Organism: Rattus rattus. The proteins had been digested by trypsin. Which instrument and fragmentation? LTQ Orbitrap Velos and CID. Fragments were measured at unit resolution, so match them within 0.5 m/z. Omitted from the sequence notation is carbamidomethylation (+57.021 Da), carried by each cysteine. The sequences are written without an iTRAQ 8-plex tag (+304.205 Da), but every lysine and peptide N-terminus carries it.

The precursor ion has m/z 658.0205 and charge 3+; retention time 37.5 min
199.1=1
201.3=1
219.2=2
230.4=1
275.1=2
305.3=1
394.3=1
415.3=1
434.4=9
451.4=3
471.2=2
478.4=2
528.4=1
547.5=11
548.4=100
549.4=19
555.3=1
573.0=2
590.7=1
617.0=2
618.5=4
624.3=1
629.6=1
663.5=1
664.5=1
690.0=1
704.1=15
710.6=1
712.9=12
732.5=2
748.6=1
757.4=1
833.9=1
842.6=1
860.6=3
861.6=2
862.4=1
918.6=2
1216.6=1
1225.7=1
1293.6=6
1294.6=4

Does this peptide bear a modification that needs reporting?
Yes, it is modified: oxidation on M5.

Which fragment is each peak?
548.4 = y2 or b7++, 704.1 = b10-H2O++, 712.9 = b10++, 547.5 = b2 or y7++, 434.4 = b1, 1293.6 = b9-H2O, 618.5 = b3, 1294.6 = b9-H2O isotope, 451.4 = y1, 860.6 = y5-NH3, 732.5 = b4, 861.6 = y5-NH3 isotope

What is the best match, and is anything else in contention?
ELANM(+15.99)DTESIPK
Chance of being right: 99%
Runners-up: nothing close